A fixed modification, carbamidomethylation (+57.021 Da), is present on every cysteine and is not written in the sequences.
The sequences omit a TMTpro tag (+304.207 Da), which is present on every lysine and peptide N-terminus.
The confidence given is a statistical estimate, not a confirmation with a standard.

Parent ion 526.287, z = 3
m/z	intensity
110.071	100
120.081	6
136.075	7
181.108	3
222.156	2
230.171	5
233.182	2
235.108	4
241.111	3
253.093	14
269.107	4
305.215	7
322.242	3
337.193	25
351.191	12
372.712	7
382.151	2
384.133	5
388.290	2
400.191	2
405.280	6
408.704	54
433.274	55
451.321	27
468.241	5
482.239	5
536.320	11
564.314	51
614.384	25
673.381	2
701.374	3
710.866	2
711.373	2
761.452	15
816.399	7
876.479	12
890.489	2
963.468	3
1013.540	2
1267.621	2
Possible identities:
1. QMHDFYK | 99%
Mods: only the fixed ones
Monoisotopic mass: 1575.8365 Da
Matched intensity: 87%
Backbone bonds with an ion: 6 of 6
Species: Homo sapiens
Measured neutral mass: 1575.839 Da
Order taken from the database: none
Matched peaks:
110.071 imm H
120.081 imm F
136.075 imm Y
241.111 internal MH-CO
253.093 internal HD
269.107 internal MH
305.215 cleaved tag
351.191 b3^2
384.133 internal MHD
400.191 b4-NH3^2
405.280 a1
408.704 b4^2
433.274 b1
451.321 y1
482.239 b5^2
536.320 a2
564.314 b2
614.384 y2
673.381 a3
701.374 b3
761.452 y3
816.399 b4
876.479 y4
963.468 b5
1013.540 y5

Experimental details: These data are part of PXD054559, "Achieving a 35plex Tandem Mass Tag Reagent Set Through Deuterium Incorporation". Source species: Homo sapiens. Experimental condition: material: cells. The digestion used trypsin. Note that fragmentation was by HCD.